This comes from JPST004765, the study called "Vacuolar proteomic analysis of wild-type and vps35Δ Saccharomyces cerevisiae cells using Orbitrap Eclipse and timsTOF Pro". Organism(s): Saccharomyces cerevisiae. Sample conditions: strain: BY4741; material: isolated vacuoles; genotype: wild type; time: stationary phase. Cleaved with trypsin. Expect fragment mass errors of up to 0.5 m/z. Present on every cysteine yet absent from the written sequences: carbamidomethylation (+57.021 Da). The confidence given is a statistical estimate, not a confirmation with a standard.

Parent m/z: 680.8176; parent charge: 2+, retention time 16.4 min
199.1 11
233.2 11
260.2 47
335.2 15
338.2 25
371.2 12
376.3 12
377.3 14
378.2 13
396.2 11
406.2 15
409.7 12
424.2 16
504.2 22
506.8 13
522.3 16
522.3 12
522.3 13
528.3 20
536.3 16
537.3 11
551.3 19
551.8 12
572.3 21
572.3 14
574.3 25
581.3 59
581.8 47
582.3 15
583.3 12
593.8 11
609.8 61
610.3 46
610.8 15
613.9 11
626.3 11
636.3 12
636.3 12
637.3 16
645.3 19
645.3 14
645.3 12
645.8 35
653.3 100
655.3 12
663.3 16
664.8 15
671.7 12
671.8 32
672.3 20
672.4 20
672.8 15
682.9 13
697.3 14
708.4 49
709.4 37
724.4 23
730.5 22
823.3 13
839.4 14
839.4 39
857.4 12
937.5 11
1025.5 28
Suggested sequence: AAGHSNDWFDLK
ID confidence: confident, 99%
Mass error: -0.1 ppm
Intensity explained: 37%
Backbone bonds with an ion: 8 of 11
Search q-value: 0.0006
From protein: Iron transport multicopper oxidase FET5 (FET5, P43561)
Protein's organism: Saccharomyces cerevisiae
Observed mass: 1359.621 Da
Termini: one end was not made by the enzyme
Fragment assignments: 260.2: y(2) | 396.2: a(5) | 406.2: b(5)-18 | 424.2: b(5) | 522.3: y(4) | 581.3: y(9)(2+) | 609.8: y(10)(2+) | 636.3: b(7)-17 | 645.3: y(11)(2+) | 653.3: b(7) | 671.8: precursor-18(2+) | 708.4: y(5) | 823.3: y(6) | 839.4: b(8) | 937.5: y(7)